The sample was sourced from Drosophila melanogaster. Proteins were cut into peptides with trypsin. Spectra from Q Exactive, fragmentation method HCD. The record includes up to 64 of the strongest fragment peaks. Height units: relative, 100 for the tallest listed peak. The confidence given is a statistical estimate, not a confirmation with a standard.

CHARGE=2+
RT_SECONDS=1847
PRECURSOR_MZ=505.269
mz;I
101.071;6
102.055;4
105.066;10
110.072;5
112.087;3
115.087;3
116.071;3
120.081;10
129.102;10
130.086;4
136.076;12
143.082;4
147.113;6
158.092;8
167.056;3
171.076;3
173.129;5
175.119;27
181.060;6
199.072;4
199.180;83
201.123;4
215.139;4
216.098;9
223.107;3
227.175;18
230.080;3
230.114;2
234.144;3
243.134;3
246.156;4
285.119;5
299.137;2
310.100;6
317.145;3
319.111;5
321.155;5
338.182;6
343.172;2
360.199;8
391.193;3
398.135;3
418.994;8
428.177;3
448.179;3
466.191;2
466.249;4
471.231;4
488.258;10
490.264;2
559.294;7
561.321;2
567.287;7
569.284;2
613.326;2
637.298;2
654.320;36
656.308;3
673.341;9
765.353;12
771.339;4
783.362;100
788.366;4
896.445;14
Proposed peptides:
1. LIESTQYR: very strong
PTMs: none
Explained intensity: 64%
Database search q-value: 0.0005
Order taken from the database: T5-Q6
Assigned peaks:
* 175.119 = y1
* 338.182 = y2
* 567.287 = y4
* 654.320 = y5
* 783.362 = y6
* 896.445 = y7
* 227.175 = b2
* 158.092 = y1-17
* 321.155 = y2-17
* 637.298 = y5-17
* 765.353 = y6-18
* 199.180 = a2
* 215.139 = int(IE-28)
* 230.114 = int(TQ)
* 243.134 = int(IE)
* 299.137 = int(STQ-18)
* 317.145 = int(STQ)
* 101.071 = immonium Q
* 102.055 = immonium E
* 112.087 = immonium R-17
* 136.076 = immonium Y